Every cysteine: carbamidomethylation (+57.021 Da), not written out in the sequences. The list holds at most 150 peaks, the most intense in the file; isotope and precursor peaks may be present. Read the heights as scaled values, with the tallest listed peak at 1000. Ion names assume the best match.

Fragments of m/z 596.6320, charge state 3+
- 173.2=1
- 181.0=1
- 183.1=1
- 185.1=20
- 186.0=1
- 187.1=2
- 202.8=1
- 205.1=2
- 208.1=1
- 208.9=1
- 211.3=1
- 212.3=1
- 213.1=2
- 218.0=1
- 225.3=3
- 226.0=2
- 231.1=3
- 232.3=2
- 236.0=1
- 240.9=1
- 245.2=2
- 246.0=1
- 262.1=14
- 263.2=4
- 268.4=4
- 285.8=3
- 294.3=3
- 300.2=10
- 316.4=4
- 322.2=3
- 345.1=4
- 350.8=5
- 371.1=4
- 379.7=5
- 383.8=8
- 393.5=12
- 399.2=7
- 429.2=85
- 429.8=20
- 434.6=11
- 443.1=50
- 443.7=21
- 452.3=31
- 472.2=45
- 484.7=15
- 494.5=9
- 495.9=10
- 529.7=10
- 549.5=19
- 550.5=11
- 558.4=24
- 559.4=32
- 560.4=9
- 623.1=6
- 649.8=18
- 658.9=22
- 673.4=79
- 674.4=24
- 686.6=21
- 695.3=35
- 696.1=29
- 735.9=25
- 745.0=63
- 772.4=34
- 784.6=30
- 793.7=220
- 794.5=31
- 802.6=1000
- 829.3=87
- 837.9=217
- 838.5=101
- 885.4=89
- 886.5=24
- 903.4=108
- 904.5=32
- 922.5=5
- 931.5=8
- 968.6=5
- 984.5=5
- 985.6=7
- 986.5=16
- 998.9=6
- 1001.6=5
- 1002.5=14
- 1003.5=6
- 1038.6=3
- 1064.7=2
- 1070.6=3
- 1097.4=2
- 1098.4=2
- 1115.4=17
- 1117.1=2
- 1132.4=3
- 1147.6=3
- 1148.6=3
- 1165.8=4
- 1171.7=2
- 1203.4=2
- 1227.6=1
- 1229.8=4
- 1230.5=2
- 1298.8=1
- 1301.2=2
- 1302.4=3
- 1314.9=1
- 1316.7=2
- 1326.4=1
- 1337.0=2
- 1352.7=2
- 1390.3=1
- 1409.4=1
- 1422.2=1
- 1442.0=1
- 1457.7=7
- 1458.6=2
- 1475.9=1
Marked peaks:
m/z 429.2: y11-H2O+++
m/z 452.3: y8++
m/z 472.2: y4
m/z 558.4: b10++
m/z 559.4: y5
m/z 560.4: y5 13C
m/z 658.9: b12++
m/z 673.4: y6
m/z 674.4: y6 13C
m/z 686.6: y12-H2O++
m/z 695.3: y12++
m/z 735.9: y13-H2O++
m/z 745.0: y13++
m/z 793.7: y14-H2O++ or y14-NH3++
m/z 802.6: y14++ or y7
m/z 829.3: y15-H2O++ or y15-NH3++
m/z 837.9: y15++
m/z 885.4: b8
m/z 903.4: y8
m/z 904.5: y8 13C
ID: IADVSHYVTENSPIDK [99%]
Modified residues: none; Molecular formula: C78H122N20O28; Calculated mass: 1786.8737 Da; Share of listed intensity explained: 75%; Backbone bonds with an ion: 7 of 15; Protein: Ribonuclease R (rnr, O32231); Termini: one end was not made by the enzyme; Stretches of unproven order: A2-D3, S5-V8, T9-E10, P13-K16

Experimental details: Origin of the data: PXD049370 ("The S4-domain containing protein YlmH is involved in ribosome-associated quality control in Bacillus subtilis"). Source species: Bacillus subtilis subsp. subtilis str. 168. Sample conditions: strain: 168; material: cells; medium: LB; extract: anti-FLAG affinity pull-down, in-gel tryptic digest. Peptides were generated by digestion with trypsin. Instrument: Q Exactive Plus. Low-resolution MS/MS; allow 0.5 m/z on fragment masses.